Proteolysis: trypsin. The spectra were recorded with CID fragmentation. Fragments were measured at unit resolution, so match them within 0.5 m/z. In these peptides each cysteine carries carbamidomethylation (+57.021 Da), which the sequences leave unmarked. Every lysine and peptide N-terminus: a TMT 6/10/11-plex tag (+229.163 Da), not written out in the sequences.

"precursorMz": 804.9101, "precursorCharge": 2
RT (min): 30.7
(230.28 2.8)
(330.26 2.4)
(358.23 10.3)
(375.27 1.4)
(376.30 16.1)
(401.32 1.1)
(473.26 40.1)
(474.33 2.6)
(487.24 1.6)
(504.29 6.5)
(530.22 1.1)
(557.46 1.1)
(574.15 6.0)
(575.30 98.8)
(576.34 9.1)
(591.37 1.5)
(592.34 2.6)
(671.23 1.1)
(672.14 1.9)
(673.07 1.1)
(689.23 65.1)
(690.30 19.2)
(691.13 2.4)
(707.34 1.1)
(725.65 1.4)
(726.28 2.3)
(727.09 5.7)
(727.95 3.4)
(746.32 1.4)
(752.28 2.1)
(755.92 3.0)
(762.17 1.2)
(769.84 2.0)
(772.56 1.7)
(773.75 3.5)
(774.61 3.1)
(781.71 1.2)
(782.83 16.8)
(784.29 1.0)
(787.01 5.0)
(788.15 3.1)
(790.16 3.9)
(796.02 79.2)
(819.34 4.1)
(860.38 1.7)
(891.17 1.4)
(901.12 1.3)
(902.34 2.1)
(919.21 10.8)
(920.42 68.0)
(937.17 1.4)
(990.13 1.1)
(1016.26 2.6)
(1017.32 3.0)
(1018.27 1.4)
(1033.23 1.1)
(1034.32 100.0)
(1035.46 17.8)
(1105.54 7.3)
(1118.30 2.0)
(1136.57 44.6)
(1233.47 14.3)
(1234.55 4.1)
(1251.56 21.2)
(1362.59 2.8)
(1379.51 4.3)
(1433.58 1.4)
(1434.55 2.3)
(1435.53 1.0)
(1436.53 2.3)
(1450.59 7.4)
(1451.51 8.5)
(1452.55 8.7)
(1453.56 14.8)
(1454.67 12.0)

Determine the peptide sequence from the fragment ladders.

Precursor (2+) at m/z 804.9101: neutral mass 1607.806 Da.

Starting from water plus a proton (19.018), the y series reads from the C-terminus:
y1 376.30: +357.28 = K(+229.16)
y2 504.29: +127.99 = Q
y3 575.30: +71.01 = A
y5 819.34: +244.04 = possibly D + E, or F + P, or L/I + M, or M(+15.99) + P
y6 920.42: +101.08 = T
y8 1136.57: +216.15 = possibly D + T, or E + S
y9 1251.56: +114.99 = D
Mass difference, last y ion to MH+: 357.25 = Q with the terminal +229.16

The b ladder begins at 1.007 (a proton) and is read from the N-terminus:
b1 358.23: +357.22 = Q with the terminal +229.16
b2 473.26: +115.03 = D
b3 574.15: +100.89 = T
b4 689.23: +115.08 = D
b5 790.16: +100.93 = T
b6 919.21: +129.05 = E
b7 1034.32: +115.11 = D
b8 1105.54: +71.22 = A
b9 1233.47: +127.93 = Q
Mass difference, last b ion to MH+ minus H2O: 357.33 = K(+229.16)

Match: QDTDTEDAQK, calculated mass 1607.804 Da.

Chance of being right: 0.99
Annotated peaks:
y(1)	376.30
y(2)	504.29
y(3)	575.30
y(5)	819.34
y(6)	920.42
y(8)	1136.57
y(9)	1251.56
b(1)	358.23
b(2)	473.26
b(3)	574.15
b(4)	689.23
b(5)	790.16
b(6)	919.21
b(7)	1034.32
b(8)	1105.54
b(9)	1233.47
b(7)-H2O	1016.26
a(1)	330.26
prec-H2O++	796.02
b(2) 13C	474.33
y(3) 13C	576.34